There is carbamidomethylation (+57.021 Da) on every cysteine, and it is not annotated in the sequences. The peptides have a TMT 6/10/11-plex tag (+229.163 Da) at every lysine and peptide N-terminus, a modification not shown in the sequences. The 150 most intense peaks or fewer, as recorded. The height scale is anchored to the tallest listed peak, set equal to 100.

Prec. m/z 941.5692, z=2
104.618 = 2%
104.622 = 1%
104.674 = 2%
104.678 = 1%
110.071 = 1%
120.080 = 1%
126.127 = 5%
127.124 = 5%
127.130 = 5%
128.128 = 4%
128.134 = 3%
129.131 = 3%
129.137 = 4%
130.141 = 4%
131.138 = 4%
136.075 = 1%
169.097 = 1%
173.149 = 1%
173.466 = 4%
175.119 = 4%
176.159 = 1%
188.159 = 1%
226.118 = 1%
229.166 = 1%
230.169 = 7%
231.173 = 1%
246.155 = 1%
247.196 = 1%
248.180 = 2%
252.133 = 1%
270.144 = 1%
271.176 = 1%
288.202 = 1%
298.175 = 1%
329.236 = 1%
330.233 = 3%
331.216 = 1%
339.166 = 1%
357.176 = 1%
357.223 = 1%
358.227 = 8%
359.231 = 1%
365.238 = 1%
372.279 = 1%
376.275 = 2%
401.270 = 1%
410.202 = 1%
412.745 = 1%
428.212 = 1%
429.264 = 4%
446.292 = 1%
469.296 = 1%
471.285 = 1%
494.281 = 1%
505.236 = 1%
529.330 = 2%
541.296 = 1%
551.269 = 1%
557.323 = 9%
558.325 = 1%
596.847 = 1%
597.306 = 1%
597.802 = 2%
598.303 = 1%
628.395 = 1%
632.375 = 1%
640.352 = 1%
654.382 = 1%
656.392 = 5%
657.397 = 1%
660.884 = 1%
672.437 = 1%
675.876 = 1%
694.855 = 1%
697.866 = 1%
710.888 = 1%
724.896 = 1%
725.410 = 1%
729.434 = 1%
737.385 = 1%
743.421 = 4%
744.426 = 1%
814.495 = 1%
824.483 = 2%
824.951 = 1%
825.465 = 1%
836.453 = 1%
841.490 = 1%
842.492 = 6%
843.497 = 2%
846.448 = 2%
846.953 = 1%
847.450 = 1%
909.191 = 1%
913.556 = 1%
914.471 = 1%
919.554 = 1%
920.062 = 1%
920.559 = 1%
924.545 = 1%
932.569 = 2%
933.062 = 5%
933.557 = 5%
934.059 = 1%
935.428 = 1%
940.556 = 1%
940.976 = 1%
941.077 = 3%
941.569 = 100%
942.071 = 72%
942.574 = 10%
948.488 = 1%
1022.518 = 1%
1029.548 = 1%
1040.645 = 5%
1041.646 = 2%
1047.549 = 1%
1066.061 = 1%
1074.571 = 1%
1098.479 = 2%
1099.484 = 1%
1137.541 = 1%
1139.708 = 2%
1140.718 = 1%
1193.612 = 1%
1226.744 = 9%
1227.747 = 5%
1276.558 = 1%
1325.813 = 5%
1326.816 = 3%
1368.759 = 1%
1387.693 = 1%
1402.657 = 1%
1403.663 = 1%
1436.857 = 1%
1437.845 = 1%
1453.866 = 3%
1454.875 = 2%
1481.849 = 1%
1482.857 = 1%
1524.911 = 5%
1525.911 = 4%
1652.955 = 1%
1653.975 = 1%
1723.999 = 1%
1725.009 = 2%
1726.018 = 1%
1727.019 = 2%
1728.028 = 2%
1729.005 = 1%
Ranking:
  QAQVSVVPTASALIIR 0.99
PTMs: only the fixed ones; Elemental formula: C81[13C]4H149N22[15N]O24; Precursor error: -0.6 ppm; Explained intensity: 82%; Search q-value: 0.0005; Species: Chaetomium thermophilum
Marked peaks: 175.12: y1, 288.20: y2, 672.44: y6, 1040.65: y10, 1139.71: y11, 1226.74: y12, 1325.81: y13, 1453.87: y14, 1524.91: y15, 358.23: b1, 429.26: b2, 557.32: b3, 656.39: b4, 743.42: b5, 842.49: b6, 1368.76: b12, 1481.85: b13, 271.18: y2-NH3, 1436.86: y14-NH3, 725.41: b5-H2O, 824.48: b6-H2O, 825.47: b6-NH3, 330.23: a1, 401.27: a2, 529.33: a3, 628.40: a4, 814.50: a6, 932.57: precursor-H2O²⁺, 933.06: precursor-NH3²⁺, 941.57: precursor²⁺, 252.13: PTA-H2O internal, 270.14: PTA internal, 298.18: VPT internal, 357.18: PTAS internal, 428.21: PTASA internal, 541.30: PTASAL internal, 230.17: tag ion, 126.13: tag reporter, 127.12: tag reporter, 127.13: tag reporter, 128.13: tag reporter, 128.13: tag reporter, 129.13: tag reporter, 129.14: tag reporter, 130.14: tag reporter, 131.14: tag reporter, 231.17: tag ion+i, 359.23: b1+i, 558.33: b3+i, 657.40: b4+i, 744.43: b5+i, 843.50: b6+i, 933.56: precursor-NH3²⁺+i, 934.06: precursor-NH3²⁺+2i, 942.07: precursor²⁺+i, 942.57: precursor²⁺+2i, 1041.65: y10+i, 1140.72: y11+i, 1227.75: y12+i, 1326.82: y13+i, 1454.88: y14+i, 1482.86: b13+i, 1525.91: y15+i

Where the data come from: The sample originates from Thermochaetoides thermophila. The sample: strain: CGMCC 3.17990; material: mycelium; medium: CCM medium; time: 3 days growth; temperature: 30, 50 and 55 °C mixed in one TMT set; fraction: 12. Proteins were digested with trypsin. Spectra were acquired by HCD fragmentation; the instrument was Q Exactive Plus.